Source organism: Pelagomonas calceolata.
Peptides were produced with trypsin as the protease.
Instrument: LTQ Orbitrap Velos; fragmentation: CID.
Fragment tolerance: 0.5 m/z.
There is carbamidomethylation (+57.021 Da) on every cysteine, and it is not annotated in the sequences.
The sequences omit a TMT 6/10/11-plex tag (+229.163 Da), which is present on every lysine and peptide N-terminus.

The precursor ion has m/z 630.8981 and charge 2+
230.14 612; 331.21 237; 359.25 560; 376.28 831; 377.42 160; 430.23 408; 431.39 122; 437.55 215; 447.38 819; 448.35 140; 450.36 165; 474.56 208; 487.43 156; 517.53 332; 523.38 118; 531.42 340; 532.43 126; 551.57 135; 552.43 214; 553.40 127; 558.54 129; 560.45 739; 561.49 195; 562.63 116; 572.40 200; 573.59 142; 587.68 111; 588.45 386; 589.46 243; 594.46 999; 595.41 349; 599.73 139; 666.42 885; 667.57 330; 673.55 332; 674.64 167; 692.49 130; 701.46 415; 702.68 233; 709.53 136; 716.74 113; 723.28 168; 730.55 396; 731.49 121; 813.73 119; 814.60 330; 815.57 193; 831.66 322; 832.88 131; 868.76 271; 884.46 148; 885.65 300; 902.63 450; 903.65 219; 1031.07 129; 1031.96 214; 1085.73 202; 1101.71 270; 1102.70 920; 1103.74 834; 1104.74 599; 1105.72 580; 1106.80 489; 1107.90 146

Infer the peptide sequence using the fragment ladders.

The precursor ion at m/z 630.8981 carries charge 2+, so its neutral mass is 1259.782 Da.

The y series goes from the C-terminus, and its starting value is water plus a proton (19.018):
y1 376.28: +357.26 = K(+229.16)
y2 447.38: +71.10 = A
y3 560.45: +113.07 = L/I
y4 673.55: +113.10 = L/I
y5 730.55: +57.00 = G
y6 831.66: +101.11 = T
y7 902.63: +70.97 = A
Last y ion to MH+: 358.16 = E with the terminal +229.16

b ladder, read from the N-terminal end, beginning with a proton (1.007):
b1 359.25: +358.24 = E with the terminal +229.16
b2 430.23: +70.98 = A
b3 531.42: +101.19 = T
b4 588.45: +57.03 = G
b5 701.46: +113.01 = L/I
b6 814.60: +113.14 = L/I
b7 885.65: +71.05 = A
Spacing between the final b ion and MH+ minus water: 357.13 = K(+229.16)

Peptide match EATGILAK; calc. mass 1259.785 Da. The mass differences alone cannot distinguish L from I.

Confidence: 99%
Identified fragments:
y1	376.28
y2	447.38
y3	560.45
y4	673.55
y5	730.55
y6	831.66
y7	902.63
b1	359.25
b2	430.23
b3	531.42
b4	588.45
b5	701.46
b6	814.60
b7	885.65
a1	331.21
y1 13C	377.42
b2 13C	431.39
y2 13C	448.35
b3 13C	532.43
y3 13C	561.49
y4 13C	674.64
y5 13C	731.49
b6 13C	815.57
y7 13C	903.65